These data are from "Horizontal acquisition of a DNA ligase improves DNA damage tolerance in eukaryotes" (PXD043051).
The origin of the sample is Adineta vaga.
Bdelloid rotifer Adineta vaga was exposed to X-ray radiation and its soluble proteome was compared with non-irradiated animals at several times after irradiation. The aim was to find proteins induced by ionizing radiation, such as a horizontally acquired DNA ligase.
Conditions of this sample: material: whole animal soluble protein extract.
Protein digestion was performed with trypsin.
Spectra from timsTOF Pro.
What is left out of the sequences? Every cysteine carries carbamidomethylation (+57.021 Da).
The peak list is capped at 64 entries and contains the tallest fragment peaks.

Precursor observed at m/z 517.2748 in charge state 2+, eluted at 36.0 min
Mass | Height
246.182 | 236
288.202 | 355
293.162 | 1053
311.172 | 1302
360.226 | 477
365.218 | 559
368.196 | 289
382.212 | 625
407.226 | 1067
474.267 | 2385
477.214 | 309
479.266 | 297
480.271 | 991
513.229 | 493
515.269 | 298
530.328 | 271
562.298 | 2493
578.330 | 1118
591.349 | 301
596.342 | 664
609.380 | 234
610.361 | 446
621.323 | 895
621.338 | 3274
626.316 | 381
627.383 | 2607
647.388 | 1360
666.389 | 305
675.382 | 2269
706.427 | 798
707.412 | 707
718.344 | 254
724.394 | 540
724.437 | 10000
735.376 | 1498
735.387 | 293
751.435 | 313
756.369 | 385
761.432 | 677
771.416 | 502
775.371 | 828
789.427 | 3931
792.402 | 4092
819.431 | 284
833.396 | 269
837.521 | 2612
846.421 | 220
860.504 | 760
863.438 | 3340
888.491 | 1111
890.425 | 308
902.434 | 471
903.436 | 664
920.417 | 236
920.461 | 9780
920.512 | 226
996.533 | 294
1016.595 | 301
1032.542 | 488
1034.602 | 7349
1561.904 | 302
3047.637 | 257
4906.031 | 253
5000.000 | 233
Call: IGAGNFGEIR (0.99)
Modifications: none
Monoisotopic mass: 1032.5352 Da
Precursor error: -0.2 ppm
Bond coverage: 7 of 9
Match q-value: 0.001
Order not shown by the fragments: G7-E8, I9-R10
Fragment assignments: 288.202 = y2 | 311.172 = y5^2 | 368.196 = y6^2 | 474.267 = y4 | 621.338 = y5 | 718.344 = y6-17 | 735.376 = y6 | 775.371 = y7-17 | 792.402 = y7 | 846.421 = y8-17 | 863.438 = y8 | 903.436 = y9-17 | 920.461 = y9